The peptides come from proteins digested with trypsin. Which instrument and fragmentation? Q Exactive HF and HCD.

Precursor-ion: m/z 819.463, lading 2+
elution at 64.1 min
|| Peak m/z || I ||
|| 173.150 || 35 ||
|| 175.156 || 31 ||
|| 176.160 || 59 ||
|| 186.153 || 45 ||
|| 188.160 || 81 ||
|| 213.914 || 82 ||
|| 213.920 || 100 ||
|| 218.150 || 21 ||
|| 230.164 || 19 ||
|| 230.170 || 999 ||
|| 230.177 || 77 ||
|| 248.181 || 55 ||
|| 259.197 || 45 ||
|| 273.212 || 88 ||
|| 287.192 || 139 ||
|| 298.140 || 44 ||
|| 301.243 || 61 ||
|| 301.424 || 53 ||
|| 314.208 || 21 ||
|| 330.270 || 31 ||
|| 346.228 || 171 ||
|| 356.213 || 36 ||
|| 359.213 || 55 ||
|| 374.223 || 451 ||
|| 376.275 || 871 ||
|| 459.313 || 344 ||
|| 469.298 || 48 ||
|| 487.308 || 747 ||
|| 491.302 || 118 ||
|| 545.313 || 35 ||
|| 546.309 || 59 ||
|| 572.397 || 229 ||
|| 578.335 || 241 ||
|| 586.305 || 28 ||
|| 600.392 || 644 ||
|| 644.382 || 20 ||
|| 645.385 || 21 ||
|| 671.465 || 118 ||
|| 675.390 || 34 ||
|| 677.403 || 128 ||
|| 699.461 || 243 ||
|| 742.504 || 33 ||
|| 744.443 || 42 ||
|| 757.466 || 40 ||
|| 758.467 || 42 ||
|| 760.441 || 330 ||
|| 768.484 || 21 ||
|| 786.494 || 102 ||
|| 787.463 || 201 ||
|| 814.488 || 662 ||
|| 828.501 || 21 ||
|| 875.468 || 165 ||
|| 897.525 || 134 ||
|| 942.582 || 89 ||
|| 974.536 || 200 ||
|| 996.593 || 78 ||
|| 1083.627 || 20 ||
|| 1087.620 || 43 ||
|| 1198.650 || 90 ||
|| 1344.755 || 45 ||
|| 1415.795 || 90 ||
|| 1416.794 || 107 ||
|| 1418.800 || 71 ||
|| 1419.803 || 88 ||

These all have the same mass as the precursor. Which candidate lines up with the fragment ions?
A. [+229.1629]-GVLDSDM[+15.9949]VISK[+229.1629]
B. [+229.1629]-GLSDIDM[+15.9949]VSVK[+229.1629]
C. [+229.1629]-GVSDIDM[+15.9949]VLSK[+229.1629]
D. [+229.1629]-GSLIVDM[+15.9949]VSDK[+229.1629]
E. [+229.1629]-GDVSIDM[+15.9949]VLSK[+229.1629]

Final answer: D, [+229.1629]-GSLIVDM[+15.9949]VSDK[+229.1629]. Matched ions (b and y): 2 for A, 3 for B, 2 for C, 10 for D and 2 for E.

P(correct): 0.99
Peak annotations: y1 (376.275), y2 (491.302), y3 (578.335), y4 (677.403), b1 (287.192), b2 (374.223), b3 (487.308), b4 (600.392), b5 (699.461), b6 (814.488), y5-CH4SO (760.441), y6-CH4SO (875.468), y7-CH4SO (974.536), y8-CH4SO (1087.620), b2-H2O (356.213), b3-H2O (469.298), b7-CH4SO (897.525), b8-CH4SO (996.593), b9-CH4SO (1083.627), b10-CH4SO (1198.650), a1 (259.197), a2 (346.228), a3 (459.313), a4 (572.397), a5 (671.465), a6 (786.494), parent-CH4SO++ (787.463), int SLI (314.208), tag ion (230.170)